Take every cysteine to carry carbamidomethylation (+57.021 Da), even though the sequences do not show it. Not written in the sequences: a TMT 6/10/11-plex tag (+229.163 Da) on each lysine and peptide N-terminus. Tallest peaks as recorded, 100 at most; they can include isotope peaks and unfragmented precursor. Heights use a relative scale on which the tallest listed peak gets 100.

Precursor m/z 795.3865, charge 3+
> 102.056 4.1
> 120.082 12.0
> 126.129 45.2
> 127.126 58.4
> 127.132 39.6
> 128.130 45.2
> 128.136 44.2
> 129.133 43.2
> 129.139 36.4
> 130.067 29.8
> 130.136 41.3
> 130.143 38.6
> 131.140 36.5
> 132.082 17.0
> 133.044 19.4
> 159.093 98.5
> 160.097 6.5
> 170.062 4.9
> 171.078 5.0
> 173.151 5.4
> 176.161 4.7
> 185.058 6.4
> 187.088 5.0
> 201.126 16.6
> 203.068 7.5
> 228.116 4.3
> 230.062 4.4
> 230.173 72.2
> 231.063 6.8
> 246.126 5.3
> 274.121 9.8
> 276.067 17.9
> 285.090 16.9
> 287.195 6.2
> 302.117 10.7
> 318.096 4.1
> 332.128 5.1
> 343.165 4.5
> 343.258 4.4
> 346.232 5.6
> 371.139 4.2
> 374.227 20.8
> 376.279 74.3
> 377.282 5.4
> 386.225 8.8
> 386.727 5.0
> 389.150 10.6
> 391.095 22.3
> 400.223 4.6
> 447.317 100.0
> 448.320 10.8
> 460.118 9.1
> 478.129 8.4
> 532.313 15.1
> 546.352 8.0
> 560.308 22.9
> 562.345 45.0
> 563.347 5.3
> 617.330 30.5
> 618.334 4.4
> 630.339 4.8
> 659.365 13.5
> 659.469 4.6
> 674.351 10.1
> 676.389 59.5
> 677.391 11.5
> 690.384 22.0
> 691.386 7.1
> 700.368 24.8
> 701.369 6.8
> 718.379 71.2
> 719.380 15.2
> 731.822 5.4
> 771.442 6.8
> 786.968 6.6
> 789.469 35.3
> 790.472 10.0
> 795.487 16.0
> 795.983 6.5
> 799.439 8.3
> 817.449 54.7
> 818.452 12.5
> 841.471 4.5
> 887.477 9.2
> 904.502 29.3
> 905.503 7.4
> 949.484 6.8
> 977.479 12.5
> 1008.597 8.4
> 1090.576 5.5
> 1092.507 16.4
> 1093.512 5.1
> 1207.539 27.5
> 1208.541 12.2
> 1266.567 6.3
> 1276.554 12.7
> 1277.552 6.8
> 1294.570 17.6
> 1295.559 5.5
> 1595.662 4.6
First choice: GSWGTVCDDSWDLNDAK, 0.99
PTMs: only the fixed ones
Error: +9.2 ppm
Matched intensity: 87%
Bonds covered: 16 of 16
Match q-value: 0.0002
Observed mass: 2383.138 Da
Order not fixed by the main ion series: none
Assignments: tag reporter at 126.13; tag reporter at 127.13; tag reporter at 127.13; tag reporter at 128.13; tag reporter at 128.14; tag reporter at 129.13; tag reporter at 129.14; tag reporter at 130.14; tag reporter at 130.14; tag reporter at 131.14; immonium C(cam) at 133.04; immonium W at 159.09; immonium W isotope at 160.10; internal-DS-H2O at 185.06; internal-TV at 201.13; internal-DS at 203.07; tag ion at 230.17; internal-DD at 231.06; internal-SW-CO at 246.13; internal-SW at 274.12; internal-CD at 276.07; b1+ at 287.20; internal-WD at 302.12; internal-DDS at 318.10; internal-DLN at 343.17; a2+ at 346.23; internal-DSW-H2O at 371.14; b2+ at 374.23; y1+ at 376.28; y1+ isotope at 377.28; internal-DSW at 389.15; internal-CDD at 391.10; y2+ at 447.32; y2+ isotope at 448.32; internal-CDDS at 478.13; a3+ at 532.31; b3+ at 560.31; y3+ at 562.35; y3+ isotope at 563.35; b4+ at 617.33; b4+ isotope at 618.33; y4-NH3+ at 659.37; y4+ at 676.39; y4+ isotope at 677.39; a5+ at 690.38; a5+ isotope at 691.39; b5-H2O+ at 700.37; b5-H2O+ isotope at 701.37; b5+ at 718.38; b5+ isotope at 719.38; y5+ at 789.47; y5+ isotope at 790.47; b6-H2O+ at 799.44; b6+ at 817.45; b6+ isotope at 818.45; y6-NH3+ at 887.48; y6+ at 904.50; y6+ isotope at 905.50; a7+ at 949.48; b7+ at 977.48; y7+ at 1090.58; b8+ at 1092.51; b8+ isotope at 1093.51; b9+ at 1207.54; b9+ isotope at 1208.54; a10+ at 1266.57; b10-H2O+ at 1276.55; b10-H2O+ isotope at 1277.55; b10+ at 1294.57

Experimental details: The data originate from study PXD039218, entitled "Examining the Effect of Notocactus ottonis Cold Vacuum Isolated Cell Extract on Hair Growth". Recorded for this sample: organism: Mus musculus; material: skin; treatment: vehicle (propylene glycol, ethanol, water); time: 1 week; fraction: 4. The peptides come from proteins digested with trypsin. Tandem mass spectra were obtained on Q Exactive by means of HCD fragmentation.